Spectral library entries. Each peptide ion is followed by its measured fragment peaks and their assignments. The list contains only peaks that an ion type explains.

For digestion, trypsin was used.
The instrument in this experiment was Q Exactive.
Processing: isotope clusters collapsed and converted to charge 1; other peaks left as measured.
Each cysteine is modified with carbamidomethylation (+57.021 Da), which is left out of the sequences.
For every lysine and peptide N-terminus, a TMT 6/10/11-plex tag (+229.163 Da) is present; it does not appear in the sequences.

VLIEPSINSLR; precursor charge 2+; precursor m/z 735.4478
230.170: 100 whole tag
786.446: 64 y7
1469.888: 55 p
329.238: 54 b1
442.322: 46 b2
684.449: 43 b4
175.119: 38 y1
301.243: 38 a1
1141.656: 31 y10
555.406: 27 b3
1028.572: 17 y9
868.533: 15 b6
915.489: 11 y8
769.421: 10 y7-17
850.522: 10 b6-18
158.092: 9 y1-17
472.251: 7 y4-17
412.219: 7 int PSIN
414.327: 7 a2
271.176: 6 y2-17
656.454: 6 a4
288.203: 5 y2
185.092: 5 int PS
375.234: 4 y3
P(correct): 95%

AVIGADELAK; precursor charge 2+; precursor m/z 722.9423
230.170: 100 whole tag
301.207: 56 b1
400.276: 55 b2
376.276: 49 y1
1444.880: 47 p
756.446: 22 b6
932.526: 22 y7
513.360: 20 b3
447.313: 19 y2
273.212: 17 a1
885.488: 17 b7
372.281: 16 a2
689.440: 14 y4
1045.609: 13 y8
570.382: 12 b4
560.397: 10 y3
998.572: 8 b8
804.466: 7 y5
1144.677: 6 y9
641.418: 6 b5
1069.609: 5 b9
485.366: 5 a3
P(correct): 99%

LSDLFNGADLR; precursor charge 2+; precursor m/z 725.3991
288.203: 100 y2
230.170: 68 whole tag
545.313: 56 b3
175.119: 37 y1
658.397: 21 b4
120.081: 20 imm(F)
343.254: 17 b1
315.259: 15 a1
905.484: 14 y8
1449.786: 14 p
1162.594: 12 b9
158.092: 11 y1-17
805.466: 10 b5
271.176: 9 y2-17
1107.540: 6 y10
976.529: 6 b7
430.286: 5 b2
919.507: 5 b6
201.123: 4 int DL-28
792.400: 4 y7
531.289: 3 y5
386.203: 3 y3-17
244.093: 2 int GAD
229.118: 2 int DL
P(correct): 99%

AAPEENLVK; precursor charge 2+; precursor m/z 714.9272
230.170: 100 whole tag
301.207: 69 b1
376.276: 61 y1
372.244: 55 b2
1057.609: 32 y7
344.249: 26 a2
273.212: 25 a1
841.426: 23 b6
475.344: 22 y2
954.511: 14 b7
702.471: 13 y4
727.383: 12 b5
598.340: 11 b4
1128.646: 11 y8
588.428: 10 y3
831.514: 10 y5
1053.578: 9 b8
583.273: 7 int PEENL
470.188: 7 int PEEN
227.103: 7 int PE
356.145: 6 int PEE
926.515: 6 a7
570.344: 5 a4
813.432: 4 a6
P(correct): 99%